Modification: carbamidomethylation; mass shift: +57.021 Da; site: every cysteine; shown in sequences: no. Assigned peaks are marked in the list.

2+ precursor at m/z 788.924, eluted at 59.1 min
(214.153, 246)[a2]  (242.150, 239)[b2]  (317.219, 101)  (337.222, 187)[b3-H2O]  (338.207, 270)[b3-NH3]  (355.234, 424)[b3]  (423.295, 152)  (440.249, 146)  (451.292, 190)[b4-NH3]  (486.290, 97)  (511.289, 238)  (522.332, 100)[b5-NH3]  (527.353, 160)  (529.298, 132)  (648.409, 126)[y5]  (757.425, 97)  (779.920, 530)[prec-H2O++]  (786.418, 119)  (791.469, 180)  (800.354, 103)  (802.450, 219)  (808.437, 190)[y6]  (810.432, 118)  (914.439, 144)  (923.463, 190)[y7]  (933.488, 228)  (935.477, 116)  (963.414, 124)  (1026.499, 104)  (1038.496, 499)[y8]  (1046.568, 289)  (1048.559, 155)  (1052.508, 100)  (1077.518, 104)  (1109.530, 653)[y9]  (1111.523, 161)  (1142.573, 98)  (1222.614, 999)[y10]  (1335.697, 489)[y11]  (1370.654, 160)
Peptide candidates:
- QIILADDCFQLLK (very strong)
Modifications: only the fixed ones | Explained intensity: 59% | Cleavages seen: 7 of 12 | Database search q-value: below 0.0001 | Precursor neutral mass: 1575.833 Da | Order taken from the database: Q1-I2, F9-K13
Probably mixed in: SALASVIMGM[+15.9949]APILGK [z=2] - y3 317.219, y5 527.353, b6 529.298, y8 802.450, y9 933.488, y10 1046.568

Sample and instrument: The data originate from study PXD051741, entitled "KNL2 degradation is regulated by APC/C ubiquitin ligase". The sample was sourced from Arabidopsis thaliana. Experimental condition: extract: IgG bead affinity purification, in-gel tryptic digest. Cleavage enzyme: trypsin. Source instrument: maXis.